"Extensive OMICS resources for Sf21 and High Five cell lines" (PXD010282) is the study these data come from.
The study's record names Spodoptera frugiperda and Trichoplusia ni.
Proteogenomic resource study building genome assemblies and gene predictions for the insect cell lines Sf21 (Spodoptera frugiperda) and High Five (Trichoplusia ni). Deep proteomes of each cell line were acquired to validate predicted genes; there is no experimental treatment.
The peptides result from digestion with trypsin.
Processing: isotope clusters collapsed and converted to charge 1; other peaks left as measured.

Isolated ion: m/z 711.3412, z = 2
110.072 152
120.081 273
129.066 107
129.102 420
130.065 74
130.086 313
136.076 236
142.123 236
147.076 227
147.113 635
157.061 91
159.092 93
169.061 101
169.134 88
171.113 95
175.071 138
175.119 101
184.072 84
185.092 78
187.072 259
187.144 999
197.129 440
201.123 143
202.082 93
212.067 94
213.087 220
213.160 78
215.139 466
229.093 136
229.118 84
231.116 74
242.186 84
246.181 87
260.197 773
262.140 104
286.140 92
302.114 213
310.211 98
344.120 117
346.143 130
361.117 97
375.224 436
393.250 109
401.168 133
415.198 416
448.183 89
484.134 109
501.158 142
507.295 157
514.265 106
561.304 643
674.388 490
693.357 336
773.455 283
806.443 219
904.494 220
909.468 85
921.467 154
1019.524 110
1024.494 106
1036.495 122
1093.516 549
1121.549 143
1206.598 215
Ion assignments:
- y2, 260.197
- y4, 561.304
- y1, 147.113
- y5, 674.388
- y3, 375.224
- y1-H2O, 129.102
- IWD internal, 415.198
- y1-NH3, 130.086
- y6, 773.455
- a2, 147.076
- y7, 904.494
- b5-NH3, 501.158
- b2, 175.071
- DMV internal, 346.143
- NND internal, 344.120
- y8, 1019.524
- VIWD internal, 514.265
- NDM internal, 361.117
- W immonium, 159.092
- b2-H2O, 157.061
- y2-H2O, 242.186
What it could be:
  SSNNDMVIWDLK - 99%
Mods: none
Formula: C61H96N16O21S
Precursor mass error: +1.5 ppm
Matched intensity: 43%
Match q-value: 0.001
Specificity: one end was not made by the enzyme